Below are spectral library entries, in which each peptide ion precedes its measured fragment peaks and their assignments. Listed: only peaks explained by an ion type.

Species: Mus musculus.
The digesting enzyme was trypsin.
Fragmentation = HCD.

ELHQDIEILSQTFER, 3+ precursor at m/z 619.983
-----
175.119,0.265 = y1
605.275,0.190 = b5-H2O
623.280,0.484 = b5
680.335,0.270 = y5
736.365,0.430 = b6
767.369,1.000 = y6
865.402,0.749 = b7
880.452,0.253 = y7
881.462,0.267 = y7 iso1
978.484,0.382 = b8
-----
Confidence in the match: very strong

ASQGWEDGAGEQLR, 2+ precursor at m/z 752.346
-----
175.120,0.160 = y1
602.325,0.378 = y5
730.384,0.772 = y7
845.417,0.801 = y8
974.449,0.999 = y9
1160.529,0.283 = y10
1217.546,1.000 = y11
-----
Confidence in the match: very strong

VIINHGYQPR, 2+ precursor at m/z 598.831
-----
136.076,0.106 = imm. Y
175.118,0.101 = y1
185.165,0.683 = a2
213.160,0.419 = b2
252.109,0.114 = int NH
379.192,0.436 = y6++
427.704,0.137 = y7-NH3++
436.212,0.207 = y7++
484.244,0.189 = y8-NH3++
492.756,0.435 = y8++
563.291,0.151 = y4
590.325,0.138 = p-NH3++
620.317,1.000 = y5
757.375,0.672 = y6
871.417,0.935 = y7
967.472,0.146 = y8-NH3
984.506,0.965 = y8
-----
Confidence in the match: very strong

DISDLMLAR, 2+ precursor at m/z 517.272
-----
175.119,0.084 = y1
201.123,0.942 = a2
229.119,0.062 = b2
316.150,0.106 = b3
359.240,0.083 = y3
490.280,0.171 = y4
603.368,0.375 = y5
718.396,0.168 = y6
805.424,1.000 = y7
-----
Confidence in the match: very strong